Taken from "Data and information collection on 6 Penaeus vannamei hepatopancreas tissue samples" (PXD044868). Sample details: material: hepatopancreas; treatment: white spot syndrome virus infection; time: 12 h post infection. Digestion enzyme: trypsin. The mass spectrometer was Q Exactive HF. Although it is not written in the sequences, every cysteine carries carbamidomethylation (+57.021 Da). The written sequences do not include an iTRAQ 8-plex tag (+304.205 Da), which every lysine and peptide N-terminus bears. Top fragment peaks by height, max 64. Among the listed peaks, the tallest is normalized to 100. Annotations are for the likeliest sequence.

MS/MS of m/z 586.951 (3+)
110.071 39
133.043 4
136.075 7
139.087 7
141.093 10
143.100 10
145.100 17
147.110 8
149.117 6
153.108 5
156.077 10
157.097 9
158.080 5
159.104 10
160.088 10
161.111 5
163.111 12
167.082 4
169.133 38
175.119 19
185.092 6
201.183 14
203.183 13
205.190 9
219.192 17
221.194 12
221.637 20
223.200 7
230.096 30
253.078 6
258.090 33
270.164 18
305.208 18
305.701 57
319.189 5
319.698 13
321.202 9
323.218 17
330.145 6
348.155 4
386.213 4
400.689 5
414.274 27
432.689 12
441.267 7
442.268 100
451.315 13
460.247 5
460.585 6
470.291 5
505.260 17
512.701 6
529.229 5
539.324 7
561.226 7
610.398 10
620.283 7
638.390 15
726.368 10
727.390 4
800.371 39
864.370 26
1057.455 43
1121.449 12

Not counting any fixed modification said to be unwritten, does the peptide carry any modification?
Yes, the peptide carries oxidation on M7.

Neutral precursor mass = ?
From (m/z − 1.00728) × 3 we get 1757.831 Da.

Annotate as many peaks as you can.
y1 +R 175.119 | y4 +CAV 505.260 | y5 +D 620.283 | y7 +PM[Oxidation] 864.370 | y7++ 432.689 | y8++ +C 512.701 | y9 +P 1121.449 | y9++ 561.226 | b1 +H 442.268 | b1++ 221.637 | b2 +P 539.324 | b2++ 270.164 | b3 +V 638.390 | b3++ 319.698 | y7-CH4SO 800.371 | y7-CH4SO++ 400.689 | y9-CH4SO 1057.455 | y9-CH4SO++ 529.229 | a1 414.274 | a3 610.398 | immonium H 110.071 | immonium C(cam) 133.043

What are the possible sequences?
  HPVPCPM[Oxidation]DCAVR - confident, 99%

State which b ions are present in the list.
b1, b2 and b3.

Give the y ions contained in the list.
y1, y4, y5, y7, y8 and y9.